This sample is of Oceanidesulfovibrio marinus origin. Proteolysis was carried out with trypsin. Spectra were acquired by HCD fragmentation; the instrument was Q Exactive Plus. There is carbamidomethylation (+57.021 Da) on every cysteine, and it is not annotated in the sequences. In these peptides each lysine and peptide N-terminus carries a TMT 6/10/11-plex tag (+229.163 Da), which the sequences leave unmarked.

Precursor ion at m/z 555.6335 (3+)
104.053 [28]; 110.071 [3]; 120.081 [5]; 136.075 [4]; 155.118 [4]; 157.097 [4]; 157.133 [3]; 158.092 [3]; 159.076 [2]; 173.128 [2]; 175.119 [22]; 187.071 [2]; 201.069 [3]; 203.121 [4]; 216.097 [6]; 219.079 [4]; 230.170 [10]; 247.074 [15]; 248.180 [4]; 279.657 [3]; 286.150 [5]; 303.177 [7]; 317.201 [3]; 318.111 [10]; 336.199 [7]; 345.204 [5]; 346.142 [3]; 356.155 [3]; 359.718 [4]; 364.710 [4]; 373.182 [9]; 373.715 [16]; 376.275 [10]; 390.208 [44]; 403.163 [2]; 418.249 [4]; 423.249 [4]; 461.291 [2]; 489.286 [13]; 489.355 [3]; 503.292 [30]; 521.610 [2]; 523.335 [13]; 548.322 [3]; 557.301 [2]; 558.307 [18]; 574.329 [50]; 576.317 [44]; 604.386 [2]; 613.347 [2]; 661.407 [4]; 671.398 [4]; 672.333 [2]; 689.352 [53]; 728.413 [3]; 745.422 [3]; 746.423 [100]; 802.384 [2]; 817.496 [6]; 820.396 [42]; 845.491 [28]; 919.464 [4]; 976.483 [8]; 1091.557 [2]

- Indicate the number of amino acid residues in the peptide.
  The peptide is 14 residues long.

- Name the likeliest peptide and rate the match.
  {"STASLGVMDAISQR": 0.99}

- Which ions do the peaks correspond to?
  b6 (746.423); y6 (689.352); y5 (574.329); b4 (576.317); y3 (390.208); y7 (820.396); y4 (503.292); immonium M (104.053); b7 (845.491); y1 (175.119); b4-H2O (558.307); MD internal (247.074); b3 (489.286); whole tag (230.170); MDA internal (318.111); y3-NH3 (373.182); y9 (976.483); y2 (303.177); a7 (817.496); SQ internal (216.097); y2-NH3 (286.150); b2 (418.249); GV internal (157.097); y8 (919.464); MD-CO internal (219.079); b5-H2O (671.398); y1-NH3 (158.092); a4 (548.322); VMD internal (346.142); b1 (317.201); b6-H2O (728.413); AS internal (159.076); y5-NH3 (557.301); y7-H2O (802.384); b9 (1091.557); y6-NH3 (672.333); a3 (461.291); DA internal (187.071); GVMD internal (403.163)

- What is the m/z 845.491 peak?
  m/z 845.491 is due to b7, that is, the first 7 residues (STASLGV), charge 1+.

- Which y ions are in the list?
  y1, y2, y3, y4, y5, y6, y7, y8 and y9.